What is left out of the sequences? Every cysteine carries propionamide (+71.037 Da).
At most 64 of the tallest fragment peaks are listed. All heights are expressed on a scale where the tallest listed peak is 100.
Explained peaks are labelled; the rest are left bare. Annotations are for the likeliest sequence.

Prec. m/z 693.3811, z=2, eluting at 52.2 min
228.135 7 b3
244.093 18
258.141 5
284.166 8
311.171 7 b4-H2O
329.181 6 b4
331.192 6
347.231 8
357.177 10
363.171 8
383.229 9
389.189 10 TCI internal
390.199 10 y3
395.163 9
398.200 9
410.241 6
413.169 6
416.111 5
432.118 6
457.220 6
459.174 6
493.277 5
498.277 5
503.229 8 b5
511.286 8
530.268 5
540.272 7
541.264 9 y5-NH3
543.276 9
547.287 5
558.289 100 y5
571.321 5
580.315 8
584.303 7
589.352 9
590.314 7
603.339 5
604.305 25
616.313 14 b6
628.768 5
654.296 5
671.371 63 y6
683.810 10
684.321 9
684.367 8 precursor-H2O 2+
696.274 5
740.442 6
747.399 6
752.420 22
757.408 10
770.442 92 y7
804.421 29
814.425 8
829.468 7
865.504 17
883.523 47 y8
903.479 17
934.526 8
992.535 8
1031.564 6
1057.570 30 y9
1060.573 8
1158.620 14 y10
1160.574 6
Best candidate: AGVTCIVLPAENK (0.99)
Chemical formula: C60H104N16O19S
Mass error: +6.6 ppm
Intensity explained: 50%
Cleavages seen: 7 of 12
Taxon: Homo sapiens
Residues the ladder does not order: A1-V3, P9-A10, E11-K13
Looks chimeric with: DAGLQVSLGAAETR (2+, m/z 694.37): b3 244.09, b4 357.18, y5 547.29, b6 584.30, y6 604.31, y8 804.42

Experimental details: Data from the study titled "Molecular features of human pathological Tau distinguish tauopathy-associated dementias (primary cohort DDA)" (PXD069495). The sample was taken from Homo sapiens. Sample details: material: cerebral cortex; clinical group: chronic traumatic encephalopathy; extract: sarkosyl-insoluble fraction. Digestion enzyme: trypsin. The instrument used was timsTOF Pro.